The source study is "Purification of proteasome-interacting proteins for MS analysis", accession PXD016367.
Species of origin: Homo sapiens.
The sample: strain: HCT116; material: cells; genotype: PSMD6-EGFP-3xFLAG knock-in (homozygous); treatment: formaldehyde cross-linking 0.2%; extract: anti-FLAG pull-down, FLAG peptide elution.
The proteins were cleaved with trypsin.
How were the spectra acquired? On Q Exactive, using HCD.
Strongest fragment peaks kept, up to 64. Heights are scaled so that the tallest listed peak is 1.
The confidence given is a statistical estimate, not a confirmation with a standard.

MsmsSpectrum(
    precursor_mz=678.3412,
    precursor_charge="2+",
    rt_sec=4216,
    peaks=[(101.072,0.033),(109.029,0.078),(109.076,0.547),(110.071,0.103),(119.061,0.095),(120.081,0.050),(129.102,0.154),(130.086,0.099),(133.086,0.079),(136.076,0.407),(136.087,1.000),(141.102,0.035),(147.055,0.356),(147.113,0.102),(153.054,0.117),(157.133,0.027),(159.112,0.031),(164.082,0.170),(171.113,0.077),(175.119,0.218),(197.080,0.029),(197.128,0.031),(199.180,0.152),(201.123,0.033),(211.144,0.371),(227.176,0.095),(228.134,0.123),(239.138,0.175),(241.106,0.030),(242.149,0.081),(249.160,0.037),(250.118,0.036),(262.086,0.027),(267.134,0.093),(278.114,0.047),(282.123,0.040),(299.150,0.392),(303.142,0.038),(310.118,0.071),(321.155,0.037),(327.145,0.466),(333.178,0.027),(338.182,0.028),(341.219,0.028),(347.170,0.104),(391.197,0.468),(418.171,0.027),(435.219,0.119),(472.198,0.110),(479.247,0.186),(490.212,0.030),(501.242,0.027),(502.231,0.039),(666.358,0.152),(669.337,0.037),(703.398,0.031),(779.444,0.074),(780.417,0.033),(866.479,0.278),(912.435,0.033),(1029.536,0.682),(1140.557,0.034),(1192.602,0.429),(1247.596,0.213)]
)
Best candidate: [Delta:H(2)C(2)]-HYYSITINYR
Probability: 0.65
Other contenders: something unlisted (prob. 0.35)
Neutral mass: 1354.668 Da
Annotated peaks: 110.07 = Imm-H | 136.08 = Imm-Y | 136.09 = a1 | 164.08 = b1 | 175.12 = y1 | 201.12 = int SI | 228.13 = int IN | 250.12 = int NY-CO | 278.11 = int NY | 299.15 = a2 | 321.16 = y2-NH3 | 327.15 = b2 | 338.18 = y2 | 391.20 = int INY | 472.20 = b3-H2O | 490.21 = b3 | 501.24 = b8-NH3++ | 666.36 = y5 | 669.34 = precursor-H2O++ | 779.44 = y6 | 866.48 = y7 | 1029.54 = y8 | 1192.60 = y9